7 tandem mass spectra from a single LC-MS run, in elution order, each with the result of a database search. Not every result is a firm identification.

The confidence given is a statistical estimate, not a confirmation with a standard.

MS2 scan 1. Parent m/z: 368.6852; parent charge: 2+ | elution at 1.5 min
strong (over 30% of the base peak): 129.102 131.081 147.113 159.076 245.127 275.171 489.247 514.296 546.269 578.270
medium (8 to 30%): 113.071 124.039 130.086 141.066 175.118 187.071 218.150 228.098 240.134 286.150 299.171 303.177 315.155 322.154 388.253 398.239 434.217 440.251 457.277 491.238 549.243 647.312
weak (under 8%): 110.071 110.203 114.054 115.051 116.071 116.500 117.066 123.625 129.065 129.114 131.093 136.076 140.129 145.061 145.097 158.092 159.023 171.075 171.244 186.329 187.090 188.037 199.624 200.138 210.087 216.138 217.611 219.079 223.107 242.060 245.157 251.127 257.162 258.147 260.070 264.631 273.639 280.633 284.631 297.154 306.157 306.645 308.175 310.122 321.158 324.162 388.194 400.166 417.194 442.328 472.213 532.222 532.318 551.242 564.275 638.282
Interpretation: none found
Neutral mass: 735.356 Da

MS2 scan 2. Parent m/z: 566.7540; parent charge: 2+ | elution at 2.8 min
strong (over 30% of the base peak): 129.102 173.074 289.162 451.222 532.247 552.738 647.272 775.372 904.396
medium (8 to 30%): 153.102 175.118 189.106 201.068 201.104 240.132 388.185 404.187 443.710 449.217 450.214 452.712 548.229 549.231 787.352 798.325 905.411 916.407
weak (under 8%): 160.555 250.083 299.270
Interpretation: no reliable match
Neutral mass: 1131.493 Da

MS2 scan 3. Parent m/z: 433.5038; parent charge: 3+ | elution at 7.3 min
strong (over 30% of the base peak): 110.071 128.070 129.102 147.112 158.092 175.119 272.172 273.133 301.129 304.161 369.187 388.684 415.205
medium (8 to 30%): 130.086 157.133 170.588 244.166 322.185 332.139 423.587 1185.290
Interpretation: unidentified
Neutral mass: 1297.490 Da

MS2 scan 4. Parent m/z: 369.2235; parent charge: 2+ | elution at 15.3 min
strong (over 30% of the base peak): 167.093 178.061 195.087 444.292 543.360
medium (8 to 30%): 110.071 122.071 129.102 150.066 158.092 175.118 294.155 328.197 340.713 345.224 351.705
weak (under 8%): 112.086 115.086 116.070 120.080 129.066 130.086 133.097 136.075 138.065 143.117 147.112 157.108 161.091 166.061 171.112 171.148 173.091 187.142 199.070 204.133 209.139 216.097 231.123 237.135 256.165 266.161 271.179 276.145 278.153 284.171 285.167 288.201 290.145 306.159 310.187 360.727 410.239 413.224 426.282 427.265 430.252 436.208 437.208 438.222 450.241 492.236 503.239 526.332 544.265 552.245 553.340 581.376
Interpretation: GHVVGLR
Confidence: fairly high, 95%
Competing matches: nothing close
Cleavages seen: 6 of 6
Neutral mass: 736.432 Da
Fragment ions: 195.087 b2 | 543.360 y5 | 444.292 y4 | 167.093 a2 | 175.118 y1 | 110.071 Imm-H | 294.155 b3 | 345.224 y3 | 340.713 y6++ | 328.197 y3-NH3 | 158.092 y1-NH3 | 209.139 int HV-CO | 427.265 y4-NH3 | 271.179 y2-NH3 | 237.135 int HV | 112.086 Imm-R-NH3 | 266.161 a3 | 276.145 b3-H2O | 526.332 y5-NH3 | 143.117 int GL-CO | 450.241 b5 | 256.165 int VVG | 171.112 int GL | 157.108 y1-H2O | 426.282 y4-H2O | 288.201 y2

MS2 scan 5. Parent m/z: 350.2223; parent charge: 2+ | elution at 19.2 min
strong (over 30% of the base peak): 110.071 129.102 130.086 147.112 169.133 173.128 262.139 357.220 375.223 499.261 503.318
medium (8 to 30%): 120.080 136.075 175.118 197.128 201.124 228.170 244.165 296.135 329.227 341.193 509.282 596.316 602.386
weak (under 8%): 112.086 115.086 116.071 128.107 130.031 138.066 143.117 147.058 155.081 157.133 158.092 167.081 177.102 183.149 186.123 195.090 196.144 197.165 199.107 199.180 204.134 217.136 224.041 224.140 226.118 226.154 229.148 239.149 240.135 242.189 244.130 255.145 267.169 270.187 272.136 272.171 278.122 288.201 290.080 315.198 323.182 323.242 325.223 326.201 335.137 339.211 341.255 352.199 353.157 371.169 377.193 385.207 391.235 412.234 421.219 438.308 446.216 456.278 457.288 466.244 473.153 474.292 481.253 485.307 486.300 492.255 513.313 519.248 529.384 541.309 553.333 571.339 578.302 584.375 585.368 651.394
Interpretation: no reliable match
Neutral mass: 698.430 Da

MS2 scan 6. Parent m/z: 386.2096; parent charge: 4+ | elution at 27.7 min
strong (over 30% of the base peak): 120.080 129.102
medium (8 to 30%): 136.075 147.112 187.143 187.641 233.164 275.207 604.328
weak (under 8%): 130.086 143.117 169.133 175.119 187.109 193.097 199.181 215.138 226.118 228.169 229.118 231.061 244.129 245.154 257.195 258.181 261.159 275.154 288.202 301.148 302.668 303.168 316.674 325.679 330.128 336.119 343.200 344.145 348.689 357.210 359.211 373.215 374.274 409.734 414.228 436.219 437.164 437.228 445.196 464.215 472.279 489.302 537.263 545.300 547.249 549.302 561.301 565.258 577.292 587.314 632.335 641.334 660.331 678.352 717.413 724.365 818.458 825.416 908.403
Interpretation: none found
Neutral mass: 1540.809 Da

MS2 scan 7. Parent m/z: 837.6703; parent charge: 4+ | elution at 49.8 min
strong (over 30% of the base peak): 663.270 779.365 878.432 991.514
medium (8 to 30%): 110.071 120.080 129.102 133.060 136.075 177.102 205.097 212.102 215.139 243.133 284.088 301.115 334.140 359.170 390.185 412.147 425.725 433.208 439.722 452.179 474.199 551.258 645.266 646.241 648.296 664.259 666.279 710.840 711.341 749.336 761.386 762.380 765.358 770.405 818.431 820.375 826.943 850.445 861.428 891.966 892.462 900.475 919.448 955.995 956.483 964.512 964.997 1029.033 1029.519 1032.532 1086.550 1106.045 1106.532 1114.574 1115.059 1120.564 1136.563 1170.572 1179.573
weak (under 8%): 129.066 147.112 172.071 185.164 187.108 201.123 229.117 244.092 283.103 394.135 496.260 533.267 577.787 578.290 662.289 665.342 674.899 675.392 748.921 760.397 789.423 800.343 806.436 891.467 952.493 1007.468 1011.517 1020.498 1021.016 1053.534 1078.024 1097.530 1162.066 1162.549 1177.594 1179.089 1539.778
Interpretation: not identified
Neutral mass: 3346.652 Da

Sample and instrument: This sample is of Homo sapiens origin. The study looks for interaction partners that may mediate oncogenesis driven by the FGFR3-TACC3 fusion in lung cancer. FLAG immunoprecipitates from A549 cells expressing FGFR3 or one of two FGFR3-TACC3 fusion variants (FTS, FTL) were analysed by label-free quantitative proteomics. RIPA lysis, anti-FLAG M2 bead immunoprecipitation, FASP trypsin digestion; nanoLC (C18, 60 min gradient) on Orbitrap Exploris 480 with FAIMS (-40/-60 V), DDA HCD, label-free. The sample: strain: A549; material: cell lysate immunoprecipitate; genotype: FGFR3 overexpression; extract: anti-FLAG immunoprecipitation. Digestion protease: trypsin. The spectra come from Orbitrap Exploris 480, and fragmentation was by HCD.